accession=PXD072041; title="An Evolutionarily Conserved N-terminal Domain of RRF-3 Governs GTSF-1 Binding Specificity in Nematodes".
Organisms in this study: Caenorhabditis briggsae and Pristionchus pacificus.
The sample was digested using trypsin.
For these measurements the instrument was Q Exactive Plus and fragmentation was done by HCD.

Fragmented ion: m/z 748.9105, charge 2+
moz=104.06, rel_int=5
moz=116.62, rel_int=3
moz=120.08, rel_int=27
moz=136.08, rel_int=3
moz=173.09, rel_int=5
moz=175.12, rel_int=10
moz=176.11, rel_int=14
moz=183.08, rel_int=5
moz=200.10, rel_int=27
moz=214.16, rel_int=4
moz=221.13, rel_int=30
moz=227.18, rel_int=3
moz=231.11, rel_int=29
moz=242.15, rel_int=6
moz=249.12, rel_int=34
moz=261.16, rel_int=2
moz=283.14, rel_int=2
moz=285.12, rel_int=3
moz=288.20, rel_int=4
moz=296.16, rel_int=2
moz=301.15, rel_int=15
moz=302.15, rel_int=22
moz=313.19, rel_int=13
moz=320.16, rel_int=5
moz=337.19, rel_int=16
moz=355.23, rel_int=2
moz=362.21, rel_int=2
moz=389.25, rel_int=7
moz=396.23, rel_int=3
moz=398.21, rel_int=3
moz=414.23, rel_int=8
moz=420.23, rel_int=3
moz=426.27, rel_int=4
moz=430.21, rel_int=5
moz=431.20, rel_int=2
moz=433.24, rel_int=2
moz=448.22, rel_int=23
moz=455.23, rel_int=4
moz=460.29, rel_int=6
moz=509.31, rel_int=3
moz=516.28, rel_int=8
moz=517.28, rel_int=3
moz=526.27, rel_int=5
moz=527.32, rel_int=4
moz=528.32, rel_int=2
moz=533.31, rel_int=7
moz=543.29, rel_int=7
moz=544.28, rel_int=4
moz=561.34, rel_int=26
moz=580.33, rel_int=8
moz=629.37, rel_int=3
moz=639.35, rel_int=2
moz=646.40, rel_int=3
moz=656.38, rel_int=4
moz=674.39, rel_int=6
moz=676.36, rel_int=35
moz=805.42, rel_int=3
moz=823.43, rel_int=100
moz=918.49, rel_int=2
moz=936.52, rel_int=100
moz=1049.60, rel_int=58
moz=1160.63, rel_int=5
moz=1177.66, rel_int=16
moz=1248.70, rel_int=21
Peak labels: [(175.12, "y(1)"), (288.20, "y(2)"), (389.25, "y(3)"), (460.29, "y(4)"), (561.34, "y(5)"), (676.36, "y(6)"), (823.43, "y(7)"), (936.52, "y(8)"), (1049.60, "y(9)"), (1177.66, "y(10)"), (1248.70, "y(11)"), (249.12, "b(2)"), (320.16, "b(3)"), (448.22, "b(4)"), (674.39, "b(6)"), (805.42, "y(7)-H2O"), (1160.63, "y(10)-NH3"), (580.33, "y(10)-H2O 2+"), (231.11, "b(2)-H2O"), (302.15, "b(3)-H2O"), (430.21, "b(4)-H2O"), (431.20, "b(4)-NH3"), (543.29, "b(5)-H2O"), (544.28, "b(5)-NH3"), (656.38, "b(6)-H2O"), (221.13, "a(2)"), (420.23, "a(4)"), (646.40, "a(6)"), (173.09, "internal TA"), (200.10, "internal AQ"), (214.16, "internal QL-CO"), (227.18, "internal LL"), (242.15, "internal QL"), (261.16, "internal LF"), (283.14, "internal TAQ-H2O"), (301.15, "internal TAQ"), (313.19, "internal AQL"), (355.23, "internal QLL"), (414.23, "internal TAQL"), (426.27, "internal AQLL"), (120.08, "Imm-F")]
Peptide candidates:
* FTAQLLFDTATLR (confidence 0.99)
Modifications: none
Formula: C69H109N17O20
Precursor error: +2.0 ppm
Protein match: Histidine kinase/HSP90-like ATPase domain-containing protein (WBGene00106324, A0A8R1UBC7)
Precursor neutral mass: 1495.806 Da